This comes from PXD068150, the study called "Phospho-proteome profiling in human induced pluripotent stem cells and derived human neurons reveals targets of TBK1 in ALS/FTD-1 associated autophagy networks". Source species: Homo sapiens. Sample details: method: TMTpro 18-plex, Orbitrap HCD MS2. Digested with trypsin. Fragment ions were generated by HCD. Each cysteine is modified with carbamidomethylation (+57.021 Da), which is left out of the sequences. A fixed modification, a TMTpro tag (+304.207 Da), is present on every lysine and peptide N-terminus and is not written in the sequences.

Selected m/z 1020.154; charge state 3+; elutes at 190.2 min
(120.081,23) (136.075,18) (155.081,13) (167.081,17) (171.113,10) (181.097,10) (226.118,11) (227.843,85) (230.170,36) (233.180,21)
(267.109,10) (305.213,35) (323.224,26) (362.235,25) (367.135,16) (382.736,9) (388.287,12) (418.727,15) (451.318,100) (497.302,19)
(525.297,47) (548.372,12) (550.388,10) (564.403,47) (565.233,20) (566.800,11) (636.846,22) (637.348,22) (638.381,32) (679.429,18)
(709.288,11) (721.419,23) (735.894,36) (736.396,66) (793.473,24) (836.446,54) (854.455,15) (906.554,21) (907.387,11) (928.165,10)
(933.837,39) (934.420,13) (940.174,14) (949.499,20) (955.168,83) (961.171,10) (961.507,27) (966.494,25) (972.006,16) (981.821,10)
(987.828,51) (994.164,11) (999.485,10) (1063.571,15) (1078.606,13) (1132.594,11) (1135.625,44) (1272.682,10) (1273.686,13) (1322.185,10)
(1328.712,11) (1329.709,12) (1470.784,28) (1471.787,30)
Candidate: GYLT[Phospho]DLNS[Phospho]M[Oxidation]IPTHGGDINDIK 0.99
Calculated monoisotopic mass: 3057.4417 Da | From protein: Pre-mRNA-processing factor 6 (PRPF6, O94906) | Organism: Homo sapiens | Neutral mass: 3057.440 Da | Order taken from the database: T4-D5, L6-I10, P11-T12, G15-D16
What each peak is:
imm(Y) 136.075
whole tag 305.213
b1 362.235
internal HGGD 367.135
y1 451.318
a2 497.302
b2 525.297
y2 564.403
internal PTHGGD 565.233
y9++ 636.846
y9++ iso1 637.348
b3 638.381
y3 679.429
b4-H3PO4 721.419
y11++ 735.894
y4 793.473
b5-H3PO4 836.446
y5 906.554
b5 934.420
b7-H3PO4 1063.571
y7 1078.606
y8 1135.625
y9 1272.682
y9 iso1 1273.686
y11 1470.784
y11 iso1 1471.787